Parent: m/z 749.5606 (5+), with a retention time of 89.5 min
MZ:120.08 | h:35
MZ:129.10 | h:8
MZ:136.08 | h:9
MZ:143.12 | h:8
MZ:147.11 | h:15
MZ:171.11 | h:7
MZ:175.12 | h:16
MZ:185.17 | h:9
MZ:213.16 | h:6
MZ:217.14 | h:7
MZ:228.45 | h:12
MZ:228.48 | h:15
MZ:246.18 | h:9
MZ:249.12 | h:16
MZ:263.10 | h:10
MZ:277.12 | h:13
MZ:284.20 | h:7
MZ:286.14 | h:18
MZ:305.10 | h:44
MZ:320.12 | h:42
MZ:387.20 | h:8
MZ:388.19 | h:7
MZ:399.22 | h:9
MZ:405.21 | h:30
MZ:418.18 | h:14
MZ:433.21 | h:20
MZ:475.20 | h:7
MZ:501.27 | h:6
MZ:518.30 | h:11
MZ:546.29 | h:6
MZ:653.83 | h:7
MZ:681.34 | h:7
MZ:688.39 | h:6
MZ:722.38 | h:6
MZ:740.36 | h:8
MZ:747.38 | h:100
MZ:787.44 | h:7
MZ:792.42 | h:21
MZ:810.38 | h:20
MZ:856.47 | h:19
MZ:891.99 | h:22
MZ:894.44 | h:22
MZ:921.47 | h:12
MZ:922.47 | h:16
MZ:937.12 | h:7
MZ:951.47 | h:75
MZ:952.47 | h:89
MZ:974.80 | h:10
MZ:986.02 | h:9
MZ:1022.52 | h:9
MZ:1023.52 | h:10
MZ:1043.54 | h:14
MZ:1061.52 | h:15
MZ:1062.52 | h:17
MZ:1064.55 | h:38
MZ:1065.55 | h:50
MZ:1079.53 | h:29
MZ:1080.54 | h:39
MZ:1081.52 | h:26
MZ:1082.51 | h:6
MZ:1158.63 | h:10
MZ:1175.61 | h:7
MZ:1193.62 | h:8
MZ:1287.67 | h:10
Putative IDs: {"FEEYGPVIECDIVKDYAFVHMERAEDAVEAIR": 0.60, "something unlisted": 0.40}
Fragment ions:
MZ:120.08 | h:35 | id:imm(F)
MZ:129.10 | h:8 | id:unknown
MZ:136.08 | h:9 | id:imm(Y)
MZ:143.12 | h:8 | id:unknown
MZ:147.11 | h:15 | id:unknown
MZ:171.11 | h:7 | id:unknown
MZ:175.12 | h:16 | id:y1
MZ:185.17 | h:9 | id:unknown
MZ:213.16 | h:6 | id:unknown
MZ:217.14 | h:7 | id:unknown
MZ:228.45 | h:12 | id:unknown
MZ:228.48 | h:15 | id:unknown
MZ:246.18 | h:9 | id:unknown
MZ:249.12 | h:16 | id:a2
MZ:263.10 | h:10 | id:unknown
MZ:277.12 | h:13 | id:b2
MZ:284.20 | h:7 | id:unknown
MZ:286.14 | h:18 | id:unknown
MZ:305.10 | h:44 | id:unknown
MZ:320.12 | h:42 | id:unknown
MZ:387.20 | h:8 | id:unknown
MZ:388.19 | h:7 | id:unknown
MZ:399.22 | h:9 | id:unknown
MZ:405.21 | h:30 | id:unknown
MZ:418.18 | h:14 | id:unknown
MZ:433.21 | h:20 | id:unknown
MZ:475.20 | h:7 | id:unknown
MZ:501.27 | h:6 | id:unknown
MZ:518.30 | h:11 | id:unknown
MZ:546.29 | h:6 | id:unknown
MZ:653.83 | h:7 | id:unknown
MZ:681.34 | h:7 | id:unknown
MZ:688.39 | h:6 | id:unknown
MZ:722.38 | h:6 | id:unknown
MZ:740.36 | h:8 | id:unknown
MZ:747.38 | h:100 | id:unknown
MZ:787.44 | h:7 | id:unknown
MZ:792.42 | h:21 | id:unknown
MZ:810.38 | h:20 | id:unknown
MZ:856.47 | h:19 | id:unknown
MZ:891.99 | h:22 | id:unknown
MZ:894.44 | h:22 | id:unknown
MZ:921.47 | h:12 | id:unknown
MZ:922.47 | h:16 | id:y16++
MZ:937.12 | h:7 | id:y24+++
MZ:951.47 | h:75 | id:unknown
MZ:952.47 | h:89 | id:unknown
MZ:974.80 | h:10 | id:y25+++
MZ:986.02 | h:9 | id:unknown
MZ:1022.52 | h:9 | id:unknown
MZ:1023.52 | h:10 | id:unknown
MZ:1043.54 | h:14 | id:unknown
MZ:1061.52 | h:15 | id:y18++
MZ:1062.52 | h:17 | id:unknown
MZ:1064.55 | h:38 | id:unknown
MZ:1065.55 | h:50 | id:unknown
MZ:1079.53 | h:29 | id:unknown
MZ:1080.54 | h:39 | id:unknown
MZ:1081.52 | h:26 | id:unknown
MZ:1082.51 | h:6 | id:unknown
MZ:1158.63 | h:10 | id:unknown
MZ:1175.61 | h:7 | id:unknown
MZ:1193.62 | h:8 | id:unknown
MZ:1287.67 | h:10 | id:unknown
Another precursor seems to contribute: FDGLLGFPGGFVDR, charge 2, m/z 748.88; its peaks: b2 263.10, b3 320.12, b4 433.21, b5 546.29, y7 747.38, y9 951.47, y10 1064.55

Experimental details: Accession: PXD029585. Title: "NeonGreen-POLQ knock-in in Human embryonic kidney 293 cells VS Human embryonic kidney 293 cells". The sample originates from Homo sapiens. Experimental condition: strain: HEK-293T; material: nuclear extract; extract: mNeonGreen-Trap immunoprecipitation. Proteolysis was carried out with trypsin. How were the spectra acquired? On Orbitrap Exploris 480, using HCD.